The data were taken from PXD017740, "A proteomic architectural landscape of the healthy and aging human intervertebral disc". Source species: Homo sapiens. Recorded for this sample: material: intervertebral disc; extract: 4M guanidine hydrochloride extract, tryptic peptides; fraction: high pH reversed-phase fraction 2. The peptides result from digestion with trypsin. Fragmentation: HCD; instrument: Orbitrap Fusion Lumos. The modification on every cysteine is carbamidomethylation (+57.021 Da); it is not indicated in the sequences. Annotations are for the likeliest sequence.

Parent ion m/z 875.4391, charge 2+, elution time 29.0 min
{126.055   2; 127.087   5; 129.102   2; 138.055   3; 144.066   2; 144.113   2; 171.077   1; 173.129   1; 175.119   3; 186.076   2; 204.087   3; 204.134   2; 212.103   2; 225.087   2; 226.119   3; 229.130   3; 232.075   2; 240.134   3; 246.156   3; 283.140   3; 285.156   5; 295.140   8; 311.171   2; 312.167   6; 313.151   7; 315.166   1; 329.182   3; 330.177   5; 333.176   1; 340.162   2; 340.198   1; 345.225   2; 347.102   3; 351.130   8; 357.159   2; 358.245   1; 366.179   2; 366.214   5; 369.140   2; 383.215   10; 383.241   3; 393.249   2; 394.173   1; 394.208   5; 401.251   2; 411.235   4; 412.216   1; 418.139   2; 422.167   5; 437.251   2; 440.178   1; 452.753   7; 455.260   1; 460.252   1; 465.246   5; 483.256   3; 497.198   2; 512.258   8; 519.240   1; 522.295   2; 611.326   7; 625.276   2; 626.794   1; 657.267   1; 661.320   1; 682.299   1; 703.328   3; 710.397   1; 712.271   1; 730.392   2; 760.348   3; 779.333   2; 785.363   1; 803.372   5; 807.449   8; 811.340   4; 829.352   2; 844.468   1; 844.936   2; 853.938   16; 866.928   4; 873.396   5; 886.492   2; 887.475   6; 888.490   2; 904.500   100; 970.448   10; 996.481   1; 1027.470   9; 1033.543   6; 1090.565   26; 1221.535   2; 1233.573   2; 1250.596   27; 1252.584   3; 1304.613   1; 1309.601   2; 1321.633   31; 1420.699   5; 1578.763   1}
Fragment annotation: y1 +R (175.119) | y2 +A (246.156) | y3 +H (383.215) | y4 +E (512.258) | y5 +V (611.326) | y6 +V (710.397) | y7 +P (807.449) | y8 +P (904.500) | y8^2+ (452.753) | y9 +E (1033.543) | y10 +G (1090.565) | y11 +C (1250.596) | y12 +A (1321.633) | y12^2+ (661.320) | y13 +V (1420.699) | y15 +GT (1578.763) | b2 +(carb)-KG (229.130) | b3 +T (330.177) | y8-18 (886.492) | y8-17 (887.475) | y11-17 (1233.573) | y12-17 (1304.613) | b2-17 (212.103) | b3-18 (312.167) | b3-17 (313.151) | b4-18 (411.235) | b4-17 (412.216) | b5-17 (483.256) | b8-17 (829.352) | a1 (144.113) | precursor-17^2+ (866.928) | int(AC) (232.075) | int(GTVA) (329.182) | int(CGE) (347.102) | int(VEH) (366.179) | int(PPVV) (393.249) | int(ACGE) (418.139) | int(VVEH) (465.246) | int(PPVVE) (522.295)
Proposed sequence: (carb)-KGTVACGEPPVVEHAR, 0.70 / K(carb)GTVACGEPPVVEHAR, 0.20
Positional isomers that this scan does not fully resolve.